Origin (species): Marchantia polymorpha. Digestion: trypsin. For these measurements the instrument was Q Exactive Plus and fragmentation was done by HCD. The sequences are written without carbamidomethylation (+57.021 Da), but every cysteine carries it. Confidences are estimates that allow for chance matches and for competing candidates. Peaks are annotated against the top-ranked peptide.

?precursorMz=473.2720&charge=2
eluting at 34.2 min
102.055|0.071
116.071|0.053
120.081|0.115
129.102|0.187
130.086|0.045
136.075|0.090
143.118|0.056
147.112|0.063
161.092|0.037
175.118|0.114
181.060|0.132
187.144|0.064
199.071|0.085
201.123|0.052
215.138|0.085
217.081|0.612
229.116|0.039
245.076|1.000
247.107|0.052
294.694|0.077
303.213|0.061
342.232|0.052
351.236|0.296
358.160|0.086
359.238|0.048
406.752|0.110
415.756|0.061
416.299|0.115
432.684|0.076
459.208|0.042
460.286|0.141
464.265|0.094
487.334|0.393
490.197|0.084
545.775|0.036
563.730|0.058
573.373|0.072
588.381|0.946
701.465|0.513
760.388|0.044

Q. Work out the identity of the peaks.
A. 147.112 is y1 +K; 303.213 is y2 +R; 416.299 is y3 +L; 487.334 is y4 +A; 588.381 is y5 +T; 294.694 is y5^2; 701.465 is y6 +L; 351.236 is y6^2; 415.756 is y7^2 +E; 245.076 is b2 +DE; 358.160 is b3 +L; 459.208 is b4 +T; 129.102 is y1-H2O; 130.086 is y1-NH3; 342.232 is y6-H2O^2; 406.752 is y7-H2O^2; 217.081 is a2; 464.265 is parent-H2O^2; 187.144 is internal-LT-CO; 215.138 is internal-LT; 102.055 is immonium E

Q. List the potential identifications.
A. DELTALRK
Conf.: 99%
Competing matches: -

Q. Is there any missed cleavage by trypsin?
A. Missed cleavages: 1; C-terminal to R7.

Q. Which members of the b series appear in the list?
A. b2, b3 and b4.

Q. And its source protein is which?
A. Uncharacterized protein (AXG93_3911s1290, A0A176W323), residues 184 to 191 (not unique: other genes encoding it, 1).

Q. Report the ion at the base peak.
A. The peak at m/z 245.076 is assigned to b2, which represents the first 2 residues (DE), charge 1+.